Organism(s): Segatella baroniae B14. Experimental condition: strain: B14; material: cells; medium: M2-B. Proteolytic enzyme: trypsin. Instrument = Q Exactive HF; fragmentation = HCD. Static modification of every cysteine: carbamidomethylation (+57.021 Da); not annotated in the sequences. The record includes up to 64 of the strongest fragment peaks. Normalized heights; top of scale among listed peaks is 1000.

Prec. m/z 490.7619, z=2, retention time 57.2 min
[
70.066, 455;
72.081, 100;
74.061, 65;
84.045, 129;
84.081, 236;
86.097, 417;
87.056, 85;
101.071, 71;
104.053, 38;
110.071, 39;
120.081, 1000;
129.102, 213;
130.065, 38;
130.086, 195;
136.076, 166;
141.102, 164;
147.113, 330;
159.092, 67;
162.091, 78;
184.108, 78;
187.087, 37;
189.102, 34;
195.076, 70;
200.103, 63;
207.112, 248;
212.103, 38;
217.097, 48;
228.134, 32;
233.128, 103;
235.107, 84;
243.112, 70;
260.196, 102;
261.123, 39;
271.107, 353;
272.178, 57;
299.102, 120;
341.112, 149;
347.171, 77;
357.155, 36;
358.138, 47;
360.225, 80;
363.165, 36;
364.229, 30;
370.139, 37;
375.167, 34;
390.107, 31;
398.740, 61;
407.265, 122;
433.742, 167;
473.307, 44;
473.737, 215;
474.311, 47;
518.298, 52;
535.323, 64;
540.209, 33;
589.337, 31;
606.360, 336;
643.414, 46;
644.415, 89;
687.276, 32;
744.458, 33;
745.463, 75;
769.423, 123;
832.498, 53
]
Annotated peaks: [(70.07, "imm(P)"), (84.05, "imm(Q-NH3)"), (84.08, "imm(K-NH3)"), (86.10, "imm(L/I)"), (87.06, "a1"), (101.07, "imm(Q)"), (120.08, "imm(F)"), (129.10, "y1-H2O"), (130.09, "y1-NH3"), (136.08, "imm(Y)"), (147.11, "y1"), (184.11, "a2"), (195.08, "b2-NH3"), (200.10, "int(AQ)"), (212.10, "b2"), (233.13, "int(PY-CO)"), (260.20, "y2"), (261.12, "int(PY)"), (347.17, "a3"), (357.16, "b3-H2O"), (358.14, "b3-NH3"), (363.17, "int(YAQ)"), (375.17, "b3"), (407.27, "y3"), (433.74, "y7^2"), (518.30, "y4-NH3"), (535.32, "y4"), (589.34, "y5-NH3"), (606.36, "y5"), (769.42, "y6")]
Likeliest peptide: NPYAQFLK
Estimated confidence: almost certain
Other possibilities: n/a
Precursor error: -3.5 ppm; Cleavages seen: 7 of 7; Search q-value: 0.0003
Likely interfering peptide: FSTGLINVK (2+, m/z 489.78): b2 235.11, y3 360.23, y4 473.31, y6 643.41, y7 744.46